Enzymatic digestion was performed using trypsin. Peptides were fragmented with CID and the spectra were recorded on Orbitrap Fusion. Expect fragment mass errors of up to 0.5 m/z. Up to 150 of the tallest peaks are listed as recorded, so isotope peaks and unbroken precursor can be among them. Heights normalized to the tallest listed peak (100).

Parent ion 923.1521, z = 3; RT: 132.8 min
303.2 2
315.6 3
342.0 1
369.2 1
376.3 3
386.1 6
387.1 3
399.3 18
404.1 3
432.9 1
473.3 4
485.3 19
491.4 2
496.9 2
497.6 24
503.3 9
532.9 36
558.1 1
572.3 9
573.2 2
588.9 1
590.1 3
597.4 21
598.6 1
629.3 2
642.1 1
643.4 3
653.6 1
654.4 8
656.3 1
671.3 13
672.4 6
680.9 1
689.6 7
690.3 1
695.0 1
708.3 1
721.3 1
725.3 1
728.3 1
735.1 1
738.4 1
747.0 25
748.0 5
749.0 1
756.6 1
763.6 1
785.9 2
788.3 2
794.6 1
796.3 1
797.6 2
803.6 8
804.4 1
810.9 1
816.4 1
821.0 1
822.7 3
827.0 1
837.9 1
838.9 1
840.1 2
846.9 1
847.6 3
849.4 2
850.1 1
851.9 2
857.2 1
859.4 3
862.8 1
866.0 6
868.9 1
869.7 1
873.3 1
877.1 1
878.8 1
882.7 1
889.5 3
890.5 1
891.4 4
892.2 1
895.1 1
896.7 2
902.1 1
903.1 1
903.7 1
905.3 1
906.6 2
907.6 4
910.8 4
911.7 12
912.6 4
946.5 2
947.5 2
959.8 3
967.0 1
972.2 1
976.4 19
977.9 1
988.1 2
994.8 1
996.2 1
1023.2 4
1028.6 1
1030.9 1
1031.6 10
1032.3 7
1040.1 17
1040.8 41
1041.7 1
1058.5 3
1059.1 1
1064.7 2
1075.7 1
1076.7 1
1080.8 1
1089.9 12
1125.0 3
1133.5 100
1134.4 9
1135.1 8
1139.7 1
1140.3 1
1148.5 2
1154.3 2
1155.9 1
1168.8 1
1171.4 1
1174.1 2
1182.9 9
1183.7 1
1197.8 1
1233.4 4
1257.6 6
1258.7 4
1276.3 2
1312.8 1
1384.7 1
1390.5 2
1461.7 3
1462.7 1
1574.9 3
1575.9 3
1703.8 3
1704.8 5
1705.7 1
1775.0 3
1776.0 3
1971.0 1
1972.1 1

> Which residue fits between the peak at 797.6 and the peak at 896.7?
Here the gap is 99.1, a match for valine (V) with its residue mass of 99.1.

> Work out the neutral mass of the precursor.
The expression (m/z − 1.00728) × 3 evaluates to 2766.434 Da.

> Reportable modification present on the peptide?
Yes, the peptide bears acetylation on the N-terminus and a TMT 6/10/11-plex tag on K23.

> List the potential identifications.
[Acetyl]-METVSVQEESLDALEAPVPARPK[TMT6plex]
Posterior probability: 99%
Other contenders: none in contention

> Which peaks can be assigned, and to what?
376.3 → y1
386.1 → b3-H2O
399.3 → y5 2+
404.1 → b3
473.3 → y2
485.3 → b4-H2O
497.6 → y7 2+
503.3 → b4
532.9 → y8 2+
572.3 → b5-H2O
573.2 → b5-H2O isotope
590.1 → b5
597.4 → y9 2+
671.3 → b6-H2O
672.4 → b6-H2O isotope
689.6 → y11 2+
747.0 → y12 2+
797.6 → y5
803.6 → y13 2+
822.7 → y21 3+
896.7 → y6
911.7 → y15 2+
976.4 → y16 2+
1040.1 → y17 2+
1058.5 → b9-NH3
1089.9 → y18 2+
1133.5 → y19 2+
1182.9 → y20 2+
1233.4 → y21 2+
1257.6 → b11-H2O
1258.7 → b11-H2O isotope
1390.5 → b12
1461.7 → b13
1462.7 → b13 isotope
1703.8 → b15

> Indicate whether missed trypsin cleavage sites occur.
No, none.

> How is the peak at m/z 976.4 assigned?
m/z 976.4, ion y16 2+, the last 16 residues (EESLDALEAPVPARPK), charge 2+.

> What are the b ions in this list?
b3, b4, b5, b12, b13 and b15.